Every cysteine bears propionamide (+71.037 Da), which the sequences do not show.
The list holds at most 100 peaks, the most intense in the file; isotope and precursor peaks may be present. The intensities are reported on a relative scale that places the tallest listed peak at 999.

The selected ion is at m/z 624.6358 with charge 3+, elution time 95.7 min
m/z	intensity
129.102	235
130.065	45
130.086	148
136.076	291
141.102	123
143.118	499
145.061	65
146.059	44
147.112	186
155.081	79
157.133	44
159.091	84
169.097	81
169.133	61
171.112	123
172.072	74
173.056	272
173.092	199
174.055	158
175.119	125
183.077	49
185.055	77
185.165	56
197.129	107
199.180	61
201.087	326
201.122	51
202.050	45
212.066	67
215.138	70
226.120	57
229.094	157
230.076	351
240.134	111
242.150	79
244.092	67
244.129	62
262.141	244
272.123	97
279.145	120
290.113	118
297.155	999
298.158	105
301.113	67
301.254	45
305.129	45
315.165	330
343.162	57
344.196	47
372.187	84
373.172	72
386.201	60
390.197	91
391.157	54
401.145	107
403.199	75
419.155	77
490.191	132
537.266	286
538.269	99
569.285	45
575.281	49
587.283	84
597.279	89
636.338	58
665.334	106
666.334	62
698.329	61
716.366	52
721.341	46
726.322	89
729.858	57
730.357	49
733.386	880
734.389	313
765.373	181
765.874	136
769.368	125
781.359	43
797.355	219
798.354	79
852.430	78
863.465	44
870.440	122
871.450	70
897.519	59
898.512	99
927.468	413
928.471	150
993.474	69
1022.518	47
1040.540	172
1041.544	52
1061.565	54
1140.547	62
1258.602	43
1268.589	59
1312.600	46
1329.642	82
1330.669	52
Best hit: GDGIAEAW(diox)LGHPVFQDK
P(correct): 90%
Mods: dioxidation on W8
Molecular formula: C84H122N22O27
Calculated monoisotopic mass: 1870.8850 Da
Mass error: +0.3 ppm
Intensity explained: 53%
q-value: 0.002
Observed mass: 1870.886 Da
Fragment ions: 147.11 -> y1, 262.14 -> y2, 390.20 -> y3, 537.27 -> y4, 636.34 -> y5, 733.39 -> y6, 870.44 -> y7, 927.47 -> y8, 1040.54 -> y9, 1258.60 -> y10, 1329.64 -> y11, 665.33 -> y11++, 729.86 -> y12++, 765.37 -> y13++, 173.06 -> b2, 230.08 -> b3, 343.16 -> b4, 129.10 -> y1-H2O, 130.09 -> y1-NH3, 244.13 -> y2-H2O, 372.19 -> y3-H2O, 373.17 -> y3-NH3, 716.37 -> y6-NH3, 852.43 -> y7-H2O, 721.34 -> y12-NH3++, 212.07 -> b3-H2O, 797.36 -> b15-NH3++, 145.06 -> a2, 315.17 -> a4, 242.15 -> int(GIA), 272.12 -> int(AEA), 344.20 -> int(PVF), 401.15 -> int(EAW(diox)-H2O), 403.20 -> int(AW(diox)L), 419.16 -> int(EAW(diox)), 490.19 -> int(AEAW(diox)), 587.28 -> int(PVFQD), 159.09 -> immonium W, 538.27 -> y4 M+1, 730.36 -> y12++ M+1, 734.39 -> y6 M+1, 765.87 -> y13++ M+1, 871.45 -> y7 M+1, 928.47 -> y8 M+1, 1041.54 -> y9 M+1

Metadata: Recorded for this sample: method: Q Exactive HF. The proteins had been digested by trypsin. Fragmentation | HCD.